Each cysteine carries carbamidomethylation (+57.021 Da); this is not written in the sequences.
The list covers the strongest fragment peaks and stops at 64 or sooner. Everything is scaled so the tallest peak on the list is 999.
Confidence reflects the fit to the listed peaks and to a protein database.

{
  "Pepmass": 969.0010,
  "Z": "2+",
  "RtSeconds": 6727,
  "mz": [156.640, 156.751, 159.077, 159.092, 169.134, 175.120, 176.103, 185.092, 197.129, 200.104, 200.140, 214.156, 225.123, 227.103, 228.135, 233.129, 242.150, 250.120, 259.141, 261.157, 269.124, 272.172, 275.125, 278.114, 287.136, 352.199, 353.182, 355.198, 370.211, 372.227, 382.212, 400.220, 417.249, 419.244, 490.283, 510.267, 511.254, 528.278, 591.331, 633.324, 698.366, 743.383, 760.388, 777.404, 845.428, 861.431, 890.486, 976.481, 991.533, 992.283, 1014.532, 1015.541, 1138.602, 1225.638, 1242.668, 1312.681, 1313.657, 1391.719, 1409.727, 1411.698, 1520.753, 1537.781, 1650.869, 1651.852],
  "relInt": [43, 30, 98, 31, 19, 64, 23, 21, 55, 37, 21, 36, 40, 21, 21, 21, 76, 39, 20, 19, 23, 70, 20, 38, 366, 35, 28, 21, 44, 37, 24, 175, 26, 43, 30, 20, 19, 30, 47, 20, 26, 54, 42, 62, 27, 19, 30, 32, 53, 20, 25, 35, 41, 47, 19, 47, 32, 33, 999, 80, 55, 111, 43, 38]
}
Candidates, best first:
  SAQLQPSSFTLWTAFPR: 99%
Error: +1.6 ppm
Share of listed intensity explained: 76%
Measured neutral mass: 1935.987 Da
Identified fragments: 175.120 = y(1), 272.172 = y(2), 419.244 = y(3), 490.283 = y(4), 591.331 = y(5), 777.404 = y(6), 890.486 = y(7), 991.533 = y(8), 1138.602 = y(9), 1225.638 = y(10), 1312.681 = y(11), 1409.727 = y(12), 1537.781 = y(13), 1650.869 = y(14), 159.077 = b(2), 287.136 = b(3), 400.220 = b(4), 528.278 = b(5), 760.388 = y(6)-NH3, 1391.719 = y(12)-H2O, 1520.753 = y(13)-NH3, 269.124 = b(3)-H2O, 382.212 = b(4)-H2O, 510.267 = b(5)-H2O, 511.254 = b(5)-NH3, 259.141 = a(3), 372.227 = a(4), 185.092 = int. PS, 200.104 = int. AQ, 214.156 = int. QL-CO, 242.150 = int. QL, 370.211 = int. QLQ, 633.324 = int. PSSFTL, 159.092 = imm. W

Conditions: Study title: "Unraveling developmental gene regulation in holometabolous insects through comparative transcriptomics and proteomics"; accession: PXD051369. Derived from Bombyx mori. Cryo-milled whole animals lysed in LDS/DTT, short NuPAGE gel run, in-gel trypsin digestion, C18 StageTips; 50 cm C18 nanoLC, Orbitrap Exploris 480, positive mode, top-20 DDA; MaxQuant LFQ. The sample: material: whole animal; time: egg, freshly laid (white); stage: egg. Proteolysis was carried out with trypsin. The measurements used Orbitrap Exploris 480 as the mass spectrometer and HCD for fragmentation.